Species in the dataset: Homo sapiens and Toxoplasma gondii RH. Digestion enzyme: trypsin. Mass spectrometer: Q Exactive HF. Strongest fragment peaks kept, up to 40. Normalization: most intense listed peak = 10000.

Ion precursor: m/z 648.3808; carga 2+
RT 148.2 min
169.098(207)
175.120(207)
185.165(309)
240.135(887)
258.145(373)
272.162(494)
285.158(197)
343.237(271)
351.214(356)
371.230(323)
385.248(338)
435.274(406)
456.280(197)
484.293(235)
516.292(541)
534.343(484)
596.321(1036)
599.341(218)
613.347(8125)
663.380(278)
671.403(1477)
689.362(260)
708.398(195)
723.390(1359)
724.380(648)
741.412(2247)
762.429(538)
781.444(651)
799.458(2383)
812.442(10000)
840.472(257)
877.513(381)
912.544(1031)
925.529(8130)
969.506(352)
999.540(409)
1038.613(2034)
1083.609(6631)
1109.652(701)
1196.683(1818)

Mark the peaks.
175.120 [y_1] | 435.274 [y_3] | 534.343 [y_4] | 671.403 [y_5] | 799.458 [y_6] | 912.544 [y_7] | 1083.609 [y_9] | 1196.683 [y_10] | 762.429 [b_7] | 185.165 [a_2] | 285.158 [LGN internal]

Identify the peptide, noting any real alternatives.
VLGNLQHVLFR
P(correct): 90%
Other possibilities: n/a

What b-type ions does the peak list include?
b7.

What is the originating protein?
cGMP-dependent protein kinase (PKG, Q8MMZ7, Toxoplasma gondii), residues 405 to 415; number of other genes with the same peptide: 1.